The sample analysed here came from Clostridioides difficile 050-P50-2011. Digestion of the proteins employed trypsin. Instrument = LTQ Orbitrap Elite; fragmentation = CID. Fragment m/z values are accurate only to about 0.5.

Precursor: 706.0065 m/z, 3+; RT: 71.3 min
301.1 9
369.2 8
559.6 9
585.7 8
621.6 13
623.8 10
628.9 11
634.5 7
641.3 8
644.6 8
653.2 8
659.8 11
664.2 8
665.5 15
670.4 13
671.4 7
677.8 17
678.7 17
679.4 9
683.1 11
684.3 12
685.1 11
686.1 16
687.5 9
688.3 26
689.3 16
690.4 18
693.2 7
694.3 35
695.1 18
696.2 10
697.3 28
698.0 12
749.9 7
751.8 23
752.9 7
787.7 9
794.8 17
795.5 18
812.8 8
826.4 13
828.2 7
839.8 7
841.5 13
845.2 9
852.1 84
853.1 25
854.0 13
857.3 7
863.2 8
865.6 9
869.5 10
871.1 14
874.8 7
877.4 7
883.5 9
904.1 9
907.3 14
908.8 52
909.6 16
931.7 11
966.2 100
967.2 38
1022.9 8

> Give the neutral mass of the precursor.
2114.998 Da [(m/z − 1.00728) × 3].

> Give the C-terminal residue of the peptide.
Arginine [R].

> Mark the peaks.
y9++ at 585.7 | y10++ at 621.6 | y11++ at 677.8 | y12++ at 751.8 | y13++ at 794.8 | y14++ at 852.1 | y15++ at 908.8 | y16++ at 966.2 | y16+++ at 644.6 | y17++ at 1022.9 | b3 at 301.1 | b16++ at 907.3

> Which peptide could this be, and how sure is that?
  ANDLNSFLAYDKMELSER: 0.99

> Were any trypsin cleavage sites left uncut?
1 missed, following K12.

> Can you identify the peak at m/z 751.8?
The peak at m/z 751.8 comes from y12++, that is, the last 12 residues (FLAYDKMELSER), charge 2+.

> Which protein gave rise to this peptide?
SPOR domain-containing protein (KRQ00_003633, A0A9P4DBA7), residues 115 to 132 (other genes whose proteins hold it: 7).